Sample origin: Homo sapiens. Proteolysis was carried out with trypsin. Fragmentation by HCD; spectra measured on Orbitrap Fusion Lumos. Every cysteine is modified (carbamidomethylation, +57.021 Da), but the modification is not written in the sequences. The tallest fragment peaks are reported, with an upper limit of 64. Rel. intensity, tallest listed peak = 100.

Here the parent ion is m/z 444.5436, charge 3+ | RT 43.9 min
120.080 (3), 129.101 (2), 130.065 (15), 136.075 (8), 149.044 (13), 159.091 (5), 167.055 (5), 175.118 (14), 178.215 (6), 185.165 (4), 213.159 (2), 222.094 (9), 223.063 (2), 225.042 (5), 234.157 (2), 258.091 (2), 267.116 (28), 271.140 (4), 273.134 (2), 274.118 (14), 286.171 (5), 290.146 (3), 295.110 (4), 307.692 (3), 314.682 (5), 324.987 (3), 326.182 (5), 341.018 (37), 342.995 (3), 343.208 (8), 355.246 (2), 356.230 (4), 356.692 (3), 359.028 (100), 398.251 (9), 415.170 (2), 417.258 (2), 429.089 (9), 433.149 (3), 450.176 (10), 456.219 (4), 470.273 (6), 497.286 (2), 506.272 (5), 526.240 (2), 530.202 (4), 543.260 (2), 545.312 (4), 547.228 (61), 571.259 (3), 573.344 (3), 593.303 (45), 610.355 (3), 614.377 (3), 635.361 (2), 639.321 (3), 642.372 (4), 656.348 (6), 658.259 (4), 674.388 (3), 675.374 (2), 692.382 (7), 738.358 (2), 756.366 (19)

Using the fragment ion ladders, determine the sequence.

The precursor's neutral mass is 1330.609 Da, given m/z 444.5436 and charge 3+.

y ladder, read from the C-terminal end, beginning with water plus a proton (19.018):
y1 175.118: +156.100 = R
y2 290.146: +115.028 = D
y3 450.176: +160.030 = C(+57.02)
y4 547.228: +97.052 = P
How far from the last y ion to MH+? 784.39 = residues left unassigned

b series, N-terminal residue first, counted from a proton (1.007):
b 356.230: +355.223 = residues left unassigned
b 470.273: +114.043 = N
b 656.348: +186.075 = W

From b 656.348, y 547.228 and the neutral mass: 129.05 = E

Sequence with mass gaps: [355.223 Da]NWEPCDR.

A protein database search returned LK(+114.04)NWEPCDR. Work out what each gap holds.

355.223: LK(+114.04), 355.222 by calculation
Calculated mass 1330.609 Da; observed 1330.609 Da.

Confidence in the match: secure
Identified fragments: 175.118 is y1 | 290.146 is y2 | 450.176 is y3 | 547.228 is y4 | 274.118 is y4 2+ | 356.230 is b2 | 470.273 is b3 | 656.348 is b4 | 433.149 is y3-NH3 | 530.202 is y4-NH3 | 658.259 is y5-H2O | 639.321 is b4-NH3 | 159.091 is Imm-W